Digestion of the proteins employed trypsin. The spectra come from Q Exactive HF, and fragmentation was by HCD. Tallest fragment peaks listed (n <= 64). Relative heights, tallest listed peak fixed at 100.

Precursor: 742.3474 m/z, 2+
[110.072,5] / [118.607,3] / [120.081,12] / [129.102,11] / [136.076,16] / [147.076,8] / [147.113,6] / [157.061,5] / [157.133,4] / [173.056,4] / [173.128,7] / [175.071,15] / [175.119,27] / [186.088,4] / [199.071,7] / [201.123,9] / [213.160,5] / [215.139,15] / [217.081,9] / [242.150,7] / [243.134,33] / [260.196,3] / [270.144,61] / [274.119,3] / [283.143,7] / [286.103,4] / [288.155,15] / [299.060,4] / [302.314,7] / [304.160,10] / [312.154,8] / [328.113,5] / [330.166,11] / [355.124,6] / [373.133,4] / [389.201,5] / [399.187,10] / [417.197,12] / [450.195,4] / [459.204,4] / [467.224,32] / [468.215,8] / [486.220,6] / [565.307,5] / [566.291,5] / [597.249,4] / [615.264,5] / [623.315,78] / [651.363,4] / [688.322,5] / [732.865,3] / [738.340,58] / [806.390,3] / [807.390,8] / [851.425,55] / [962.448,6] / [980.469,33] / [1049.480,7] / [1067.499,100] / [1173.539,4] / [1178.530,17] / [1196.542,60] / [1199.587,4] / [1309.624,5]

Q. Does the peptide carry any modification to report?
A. No modifications to list.

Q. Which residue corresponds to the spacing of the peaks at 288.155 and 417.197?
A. The residue mass of glutamate (E) is 129.043, which matches the gap of 129.042.

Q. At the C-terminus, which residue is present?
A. R, arginine.

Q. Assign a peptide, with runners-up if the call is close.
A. {"SSIESELDGVYER": "99%"}

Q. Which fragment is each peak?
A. 175.119 y1, 304.160 y2, 467.224 y3, 566.291 y4, 623.315 y5, 738.340 y6, 851.425 y7, 980.469 y8, 1067.499 y9, 1196.542 y10, 1309.624 y11, 175.071 b2, 288.155 b3, 417.197 b4, 450.195 y3-NH3, 962.448 y8-H2O, 1049.480 y9-H2O, 1178.530 y10-H2O, 157.061 b2-H2O, 270.144 b3-H2O, 399.187 b4-H2O, 486.220 b5-H2O, 615.264 b6-H2O, 147.076 a2, 389.201 a4, 173.056 internal-DG, 173.128 internal-SI-CO, 199.071 internal-ES-H2O, 201.123 internal-SI, 215.139 internal-IE-CO, 217.081 internal-ES, 243.134 internal-IE, 312.154 internal-SIE-H2O, 330.166 internal-SIE, 136.076 Imm-Y